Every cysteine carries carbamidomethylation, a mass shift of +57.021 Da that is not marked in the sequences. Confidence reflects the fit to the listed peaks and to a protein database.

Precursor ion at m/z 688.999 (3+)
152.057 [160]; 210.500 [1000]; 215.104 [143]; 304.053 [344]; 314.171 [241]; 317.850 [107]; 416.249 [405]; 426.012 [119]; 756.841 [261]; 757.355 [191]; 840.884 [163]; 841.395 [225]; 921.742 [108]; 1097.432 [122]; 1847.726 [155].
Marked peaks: 416.25 [y4] | 756.84 [y14 2+] | 840.88 [y16 2+] | 215.10 [b2] | 314.17 [b3]
Peptide matches: {"VDVAPAPQHNSETSTDPATK": "very likely"}
PTMs: none | Backbone bonds with an ion: 5 of 19 | Protein: XRN 5'-3' exonuclease N-terminus protein (TGME49_242830, A0A125YXQ5) | Observed mass: 2063.975 Da | Order not shown by the fragments: V1-D2, P5-A6, P7-D16, P17-K20

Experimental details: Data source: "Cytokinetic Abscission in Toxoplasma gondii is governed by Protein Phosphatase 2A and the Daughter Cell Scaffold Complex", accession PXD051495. This sample is of Toxoplasma gondii origin. Parasite lysates immunoprecipitated with anti-Ty or anti-myc on protein A beads; iST kit (IP) or urea/trypsin in-solution digestion (input); nanoLC C18 90 min gradient, Q Exactive HF, data-dependent HCD. Enzyme: trypsin. Acquisition was done on Q Exactive HF.